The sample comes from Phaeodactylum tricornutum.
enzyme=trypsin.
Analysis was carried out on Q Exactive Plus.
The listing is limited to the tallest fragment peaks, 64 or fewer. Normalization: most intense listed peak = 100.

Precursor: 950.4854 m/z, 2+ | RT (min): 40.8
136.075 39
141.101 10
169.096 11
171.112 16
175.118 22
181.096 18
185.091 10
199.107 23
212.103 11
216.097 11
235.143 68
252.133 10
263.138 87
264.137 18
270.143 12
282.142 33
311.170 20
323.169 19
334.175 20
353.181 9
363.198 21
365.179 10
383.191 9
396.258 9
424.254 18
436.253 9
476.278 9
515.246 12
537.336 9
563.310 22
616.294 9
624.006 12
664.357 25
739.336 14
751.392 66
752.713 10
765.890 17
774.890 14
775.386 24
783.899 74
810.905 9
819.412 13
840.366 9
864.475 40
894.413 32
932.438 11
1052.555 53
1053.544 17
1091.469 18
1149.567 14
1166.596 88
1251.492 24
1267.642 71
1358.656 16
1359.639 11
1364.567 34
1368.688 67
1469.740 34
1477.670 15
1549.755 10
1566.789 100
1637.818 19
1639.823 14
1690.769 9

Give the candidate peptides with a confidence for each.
{"VYAPTTTNTSLSTSLSTR": 0.99}

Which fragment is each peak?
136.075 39 imm. Y
141.101 10 internal AP-CO
169.096 11 internal AP
171.112 16 internal PT-CO
175.118 22 y1
181.096 18 internal PT-H2O
185.091 10 none
199.107 23 internal PT
212.103 11 none
216.097 11 internal TN
235.143 68 a2
252.133 10 internal APT-H2O
263.138 87 b2
264.137 18 none
270.143 12 internal APT
282.142 33 none
311.170 20 none
323.169 19 none
334.175 20 b3
353.181 9 none
363.198 21 y3
365.179 10 none
383.191 9 none
396.258 9 none
424.254 18 none
436.253 9 none
476.278 9 y4
515.246 12 internal PTTTN
537.336 9 none
563.310 22 y5
616.294 9 internal PTTTNT
624.006 12 none
664.357 25 y6
739.336 14 none
751.392 66 y7
752.713 10 none
765.890 17 none
774.890 14 y15-H2O++
775.386 24 y15-NH3++
783.899 74 y15++
810.905 9 y16-NH3++
819.412 13 y16++
840.366 9 none
864.475 40 y8
894.413 32 none
932.438 11 b9-NH3
1052.555 53 y10
1053.544 17 none
1091.469 18 none
1149.567 14 b11
1166.596 88 y11
1251.492 24 none
1267.642 71 y12
1358.656 16 none
1359.639 11 none
1364.567 34 none
1368.688 67 y13
1469.740 34 y14
1477.670 15 none
1549.755 10 y15-NH3
1566.789 100 y15
1637.818 19 y16
1639.823 14 none
1690.769 9 none

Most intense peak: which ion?
The peak at m/z 1566.789 is y15: the last 15 residues (PTTTNTSLSTSLSTR), charge 1+.

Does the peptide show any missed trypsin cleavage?
No missed sites.